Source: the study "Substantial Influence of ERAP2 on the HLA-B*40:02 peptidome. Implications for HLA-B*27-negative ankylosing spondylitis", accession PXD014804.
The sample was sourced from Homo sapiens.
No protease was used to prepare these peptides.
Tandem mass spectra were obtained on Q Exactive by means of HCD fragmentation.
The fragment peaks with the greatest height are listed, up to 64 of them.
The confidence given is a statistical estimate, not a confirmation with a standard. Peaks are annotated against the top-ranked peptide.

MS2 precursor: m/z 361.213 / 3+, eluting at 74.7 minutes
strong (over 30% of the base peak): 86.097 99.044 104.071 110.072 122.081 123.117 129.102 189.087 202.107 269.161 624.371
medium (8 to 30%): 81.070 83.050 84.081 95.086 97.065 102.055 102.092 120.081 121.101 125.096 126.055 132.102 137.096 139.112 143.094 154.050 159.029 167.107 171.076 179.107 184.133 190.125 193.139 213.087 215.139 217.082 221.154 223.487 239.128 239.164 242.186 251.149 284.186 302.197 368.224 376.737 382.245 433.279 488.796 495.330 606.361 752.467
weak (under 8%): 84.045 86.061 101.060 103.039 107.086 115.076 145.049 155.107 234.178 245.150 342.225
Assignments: immonium E-H2O = 84.045 | immonium K-NH3 = 84.081 | immonium L/I = 86.097 | immonium E = 102.055 | immonium H = 110.072 | y1 = 132.102 | a2 = 189.087 | b2 = 217.082 | y2-H2O = 251.149 | y2 = 269.161 | y6-NH3 2+ = 368.224 | y6 2+ = 376.737 | y3 = 382.245 | y7 2+ = 433.279 | y8-H2O 2+ = 488.796 | y4 = 495.330 | y5-H2O = 606.361 | y5 = 624.371 | y6 = 752.467
Peptide candidates:
* SEIKEILHL 99%
Molecular formula: C49H84N12O15
Bonds covered: 7 of 8
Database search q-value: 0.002
Neutral mass: 1080.617 Da
Order not fixed by the main ion series: S1-E2